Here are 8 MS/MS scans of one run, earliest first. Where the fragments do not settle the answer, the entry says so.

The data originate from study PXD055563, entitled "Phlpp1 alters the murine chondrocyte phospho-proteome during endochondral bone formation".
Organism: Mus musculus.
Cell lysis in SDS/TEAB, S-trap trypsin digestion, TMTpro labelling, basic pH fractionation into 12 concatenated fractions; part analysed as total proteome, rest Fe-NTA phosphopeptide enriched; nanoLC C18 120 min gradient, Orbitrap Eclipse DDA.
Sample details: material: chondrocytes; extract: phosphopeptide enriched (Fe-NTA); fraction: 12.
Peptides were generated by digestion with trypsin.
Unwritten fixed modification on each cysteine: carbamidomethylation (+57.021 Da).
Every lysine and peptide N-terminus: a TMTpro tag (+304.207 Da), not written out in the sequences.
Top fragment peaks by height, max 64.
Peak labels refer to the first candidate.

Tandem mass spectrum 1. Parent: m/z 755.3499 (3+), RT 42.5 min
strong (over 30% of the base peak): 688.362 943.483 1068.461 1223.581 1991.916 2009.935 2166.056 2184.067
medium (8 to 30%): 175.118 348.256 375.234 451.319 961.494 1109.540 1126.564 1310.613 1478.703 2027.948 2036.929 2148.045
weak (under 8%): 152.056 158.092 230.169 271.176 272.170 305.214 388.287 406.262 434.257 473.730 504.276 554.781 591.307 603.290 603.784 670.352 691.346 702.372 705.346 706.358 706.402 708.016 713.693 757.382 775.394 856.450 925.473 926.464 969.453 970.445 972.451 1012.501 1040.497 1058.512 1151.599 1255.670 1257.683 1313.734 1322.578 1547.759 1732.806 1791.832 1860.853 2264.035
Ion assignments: {"175.118": "y1 +R", "375.234": "y3 +SL", "504.276": "y4 +E", "591.307": "y5 +S", "688.362": "y6 +P", "775.394": "y7 +S", "434.257": "b1 +E", "554.781": "b7^2", "1223.581": "b8 +N(+0.98)", "158.092": "y1-NH3", "271.176": "y2-NH3", "670.352": "y6-H2O", "757.382": "y7-H2O", "856.450": "y8-H2O", "943.483": "y9-H3PO4", "1058.512": "y10-H3PO4", "1732.806": "y16-H3PO4", "702.372": "b3-NH3", "603.290": "b8-H2O^2", "603.784": "b8-NH3^2", "1478.703": "b11-H3PO4", "1791.832": "b14-H3PO4", "406.262": "a1", "2264.035": "precursor", "305.214": "tag ion"}
Possible peptides:
1) ERESSTNN(+0.98)S(+79.97)VSPSESLR, 0.90
Precursor mass error: -0.5 ppm
Residues whose order the peaks leave open: R2-N7, S9-V10, S15-L16

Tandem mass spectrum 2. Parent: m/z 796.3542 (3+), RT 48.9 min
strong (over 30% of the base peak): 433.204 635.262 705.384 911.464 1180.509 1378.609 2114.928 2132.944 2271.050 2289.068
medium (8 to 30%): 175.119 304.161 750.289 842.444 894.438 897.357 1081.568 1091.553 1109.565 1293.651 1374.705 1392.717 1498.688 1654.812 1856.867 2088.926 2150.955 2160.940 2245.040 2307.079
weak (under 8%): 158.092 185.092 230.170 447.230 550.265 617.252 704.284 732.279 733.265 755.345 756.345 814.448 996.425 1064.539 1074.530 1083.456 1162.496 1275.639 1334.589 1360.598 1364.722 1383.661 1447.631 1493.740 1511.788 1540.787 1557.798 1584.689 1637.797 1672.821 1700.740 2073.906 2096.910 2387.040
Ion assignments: {"175.119": "y1 +R", "304.161": "y2 +E", "433.204": "y3 +E", "635.262": "y5 +SD", "750.289": "y6 +N(+0.98)", "897.357": "y7 +F", "996.425": "y8 +V", "705.384": "b3 +ERD", "842.444": "b4 +H", "158.092": "y1-NH3", "617.252": "y5-H2O", "732.279": "y6-H2O", "733.265": "y6-NH3", "1162.496": "y10-H3PO4", "1360.598": "y12-H3PO4", "1447.631": "y13-H3PO4", "1584.689": "y14-H3PO4", "911.464": "b5-H2O", "1109.565": "b7-H2O", "1293.651": "b9-H3PO4", "1392.717": "b10-H3PO4", "1654.812": "b12-H3PO4", "1856.867": "b14-H3PO4", "814.448": "a4", "2387.040": "precursor", "185.092": "SP internal"}
Possible peptides:
1) ERDHSPTPS(+79.97)VFN(+0.98)SDEER, 0.90
Precursor mass error: +0.4 ppm
Residues whose order the peaks leave open: E1-D3, S5-S9, S13-D14

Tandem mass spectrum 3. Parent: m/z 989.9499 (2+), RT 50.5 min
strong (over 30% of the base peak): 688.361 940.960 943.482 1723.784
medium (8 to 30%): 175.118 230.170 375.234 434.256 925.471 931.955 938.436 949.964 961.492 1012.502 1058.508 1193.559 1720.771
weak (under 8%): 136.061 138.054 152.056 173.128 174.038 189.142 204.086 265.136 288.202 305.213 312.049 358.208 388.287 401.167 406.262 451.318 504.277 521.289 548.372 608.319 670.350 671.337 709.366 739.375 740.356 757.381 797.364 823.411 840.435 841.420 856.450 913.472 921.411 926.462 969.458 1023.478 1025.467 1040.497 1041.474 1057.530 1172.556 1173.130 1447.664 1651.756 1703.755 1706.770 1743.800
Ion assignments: {"175.118": "y1 +R", "288.202": "y2 +L", "375.234": "y3 +S", "504.277": "y4 +E", "688.361": "y6 +PS", "434.256": "b1 +E", "521.289": "b2 +S", "608.319": "b3 +S", "709.366": "b4 +T", "823.411": "b5 +N", "938.436": "b6 +N(+0.98)", "358.208": "y3-NH3", "670.350": "y6-H2O", "671.337": "y6-NH3", "757.381": "y7-H2O", "856.450": "y8-H2O", "943.482": "y9-H3PO4", "1058.508": "y10-H3PO4", "1172.556": "y11-H3PO4", "1447.664": "y14-H3PO4", "921.411": "b6-NH3", "1193.559": "b9-H3PO4", "406.262": "a1", "940.960": "precursor-H3PO4^2", "401.167": "SPSE internal", "305.213": "tag ion"}
Possible peptides:
1) ESSTNN(+0.98)S(+79.97)VSPSESLR, 0.90
Precursor mass error: -0.0 ppm
Residues whose order the peaks leave open: S7-S9, P10-S11

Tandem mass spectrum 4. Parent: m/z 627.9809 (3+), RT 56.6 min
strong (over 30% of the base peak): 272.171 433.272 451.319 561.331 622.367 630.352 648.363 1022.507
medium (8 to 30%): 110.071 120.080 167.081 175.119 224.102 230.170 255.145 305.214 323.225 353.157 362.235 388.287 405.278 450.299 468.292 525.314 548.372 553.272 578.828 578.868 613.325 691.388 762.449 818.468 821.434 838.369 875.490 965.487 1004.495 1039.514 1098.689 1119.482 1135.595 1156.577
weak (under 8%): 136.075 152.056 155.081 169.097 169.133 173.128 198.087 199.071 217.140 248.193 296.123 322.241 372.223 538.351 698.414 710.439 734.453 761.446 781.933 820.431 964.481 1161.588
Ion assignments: {"175.119": "y1 +R", "272.171": "y2 +P", "468.292": "y4 +PV", "525.314": "y5 +G", "622.367": "y6 +P", "1119.482": "y11", "433.272": "b1 +Q", "561.331": "b2 +Q", "648.363": "b3 +S", "761.446": "b4 +L", "818.468": "b5 +G", "875.490": "b6 +G", "255.145": "y2-NH3", "691.388": "y7-H3PO4", "820.431": "y8-H3PO4", "964.481": "y10-H3PO4", "630.352": "b3-H2O", "405.278": "a1", "155.081": "PG internal", "305.214": "tag ion", "762.449": "b4 isotope", "821.434": "y8-H3PO4 isotope", "965.487": "y10-H3PO4 isotope"}
Possible peptides:
1) QQSLGGSES(+79.97)PGPVPR with an M+2 precursor, 0.98
Residues whose order the peaks leave open: S7-S9, P12-V13

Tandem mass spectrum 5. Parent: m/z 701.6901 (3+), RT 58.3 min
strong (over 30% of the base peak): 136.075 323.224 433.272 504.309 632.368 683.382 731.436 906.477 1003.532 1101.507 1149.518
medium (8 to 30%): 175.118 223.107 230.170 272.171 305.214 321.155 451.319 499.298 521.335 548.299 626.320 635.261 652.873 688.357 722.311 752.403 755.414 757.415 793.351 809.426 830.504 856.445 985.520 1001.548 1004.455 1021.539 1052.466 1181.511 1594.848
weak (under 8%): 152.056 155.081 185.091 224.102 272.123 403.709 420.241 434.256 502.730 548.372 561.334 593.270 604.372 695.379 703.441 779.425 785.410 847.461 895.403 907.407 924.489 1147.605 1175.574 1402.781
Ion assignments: {"175.118": "y1 +R", "499.298": "y4 +PVQ", "683.382": "y6 +PS", "907.407": "y8 +GS(+79.97)", "1004.455": "y9 +P", "502.730": "y9^2", "1101.507": "y10 +P", "433.272": "b1 +Q", "504.309": "b2 +A", "632.368": "b3 +Q", "731.436": "b4 +V", "830.504": "b5 +V", "752.403": "y7-H3PO4", "809.426": "y8-H3PO4", "906.477": "y9-H3PO4", "1003.532": "y10-H3PO4", "1175.574": "y12-H3PO4", "985.520": "b7-NH3", "604.372": "a3", "703.441": "a4", "155.081": "PG internal", "185.091": "PS internal", "272.123": "VGD internal", "305.214": "tag ion"}
Possible peptides:
1) QAQVVGDPPGS(+79.97)PSPVQR, 0.98
Precursor mass error: +0.1 ppm
Residues whose order the peaks leave open: G6-D7, G10-S11, P12-S13, P14-Q16

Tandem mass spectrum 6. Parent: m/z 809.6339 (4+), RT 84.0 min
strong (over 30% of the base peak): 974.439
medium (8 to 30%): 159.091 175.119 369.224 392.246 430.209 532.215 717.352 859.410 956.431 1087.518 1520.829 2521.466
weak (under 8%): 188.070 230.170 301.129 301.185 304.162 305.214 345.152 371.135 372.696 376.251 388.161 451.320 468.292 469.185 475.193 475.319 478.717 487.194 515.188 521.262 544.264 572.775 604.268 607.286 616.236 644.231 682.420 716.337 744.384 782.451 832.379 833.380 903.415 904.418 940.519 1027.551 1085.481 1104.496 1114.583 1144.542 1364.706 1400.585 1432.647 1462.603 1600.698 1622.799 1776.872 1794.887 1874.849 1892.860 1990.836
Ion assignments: {"175.119": "y1 +R", "369.224": "y3 +PP", "468.292": "y4 +V", "782.451": "y7 +SNI", "940.519": "y9 +SA", "1027.551": "y10 +S", "1114.583": "y11 +S", "376.251": "b1 +A", "475.319": "b2 +V", "1990.836": "b16-H2O", "305.214": "tag ion"}
Possible peptides:
1) AVS(+79.97)S(+79.97)PPTS(+79.97)PRPGSAATISSSASNIVPPR, 0.25
2) AVSS(+79.97)PPTS(+79.97)PRPGS(+79.97)AATISSSASNIVPPR, 0.15
3) AVS(+79.97)S(+79.97)PPTSPRPGS(+79.97)AATISSSASNIVPPR, 0.10
4) AVSS(+79.97)PPT(+79.97)S(+79.97)PRPGSAATISSSASNIVPPR, 0.05
5) other, 0.45
Too few site-determining ions to place the modification firmly.

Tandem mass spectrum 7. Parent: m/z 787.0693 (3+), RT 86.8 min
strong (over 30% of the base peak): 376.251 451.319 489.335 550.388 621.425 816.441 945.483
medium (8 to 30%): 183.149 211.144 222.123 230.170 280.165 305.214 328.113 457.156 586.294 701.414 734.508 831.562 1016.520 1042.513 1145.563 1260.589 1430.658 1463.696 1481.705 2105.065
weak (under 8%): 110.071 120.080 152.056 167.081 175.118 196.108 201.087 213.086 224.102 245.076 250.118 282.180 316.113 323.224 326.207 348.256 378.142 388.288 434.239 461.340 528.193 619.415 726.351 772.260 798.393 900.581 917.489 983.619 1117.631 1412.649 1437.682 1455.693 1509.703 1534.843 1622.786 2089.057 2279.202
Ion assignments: {"451.319": "y1 +K", "550.388": "y2 +V", "621.425": "y3 +A", "734.508": "y4 +L", "831.562": "y5 +P", "376.251": "b1 +A", "489.335": "b2 +L", "701.414": "b4 +PD", "816.441": "b5 +D", "945.483": "b6 +E", "1016.520": "b7 +A", "1145.563": "b8 +E", "1260.589": "b9 +D", "900.581": "y6-H3PO4", "1430.658": "b11-H3PO4", "348.256": "a1", "461.340": "a2", "917.489": "a6", "183.149": "LP-CO internal", "201.087": "EA internal", "211.144": "LP internal", "213.086": "PD internal", "245.076": "DE internal", "282.180": "PLA internal", "316.113": "DEA internal", "328.113": "PDD internal", "378.142": "S(+79.97)PL internal", "457.156": "PDDE internal", "528.193": "PDDEA internal", "305.214": "tag ion"}
Possible peptides:
1) ALPDDEAEDTS(+79.97)PLAVK, 0.95
Precursor mass error: +0.3 ppm
Residues whose order the peaks leave open: P3-D4, T10-S11

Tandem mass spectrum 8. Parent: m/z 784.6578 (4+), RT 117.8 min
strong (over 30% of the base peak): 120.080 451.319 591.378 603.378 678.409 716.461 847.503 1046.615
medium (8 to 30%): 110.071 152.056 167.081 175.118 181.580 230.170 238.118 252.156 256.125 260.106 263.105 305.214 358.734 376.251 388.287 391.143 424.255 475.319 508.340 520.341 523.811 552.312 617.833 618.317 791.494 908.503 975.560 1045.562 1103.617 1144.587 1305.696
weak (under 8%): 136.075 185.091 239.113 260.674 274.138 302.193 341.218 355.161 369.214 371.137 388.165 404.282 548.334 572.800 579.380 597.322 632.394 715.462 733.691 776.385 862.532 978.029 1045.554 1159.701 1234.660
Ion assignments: {"451.319": "y1 +K", "618.317": "y2 +S(+79.97)", "776.385": "y4 +SA", "1144.587": "y8", "572.800": "y8^2", "376.251": "b1 +A", "475.319": "b2 +V", "603.378": "b3 +Q", "716.461": "b4 +L", "847.503": "b5 +M", "975.560": "b6 +Q", "1103.617": "b7 +Q", "1234.660": "b8 +M", "1305.696": "b9 +A", "520.341": "y2-H3PO4", "260.674": "y2-H3PO4^2", "591.378": "y3-H3PO4", "678.409": "y4-H3PO4", "791.494": "y5-H3PO4", "862.532": "y6-H3PO4", "1046.615": "y8-H3PO4", "523.811": "y8-H3PO4^2", "1159.701": "y9-H3PO4", "167.081": "PS-H2O internal", "185.091": "PS internal", "260.106": "MQ internal", "341.218": "VQL internal", "369.214": "LPSA internal", "388.165": "MQQ internal", "305.214": "tag ion"}
Possible peptides:
1) AVQLMQQMANSN(+0.98)GSILPSALSAS(+79.97)K, 0.80
2) AVQLMQQMAN(+0.98)SNGSILPSALSAS(+79.97)K, 0.10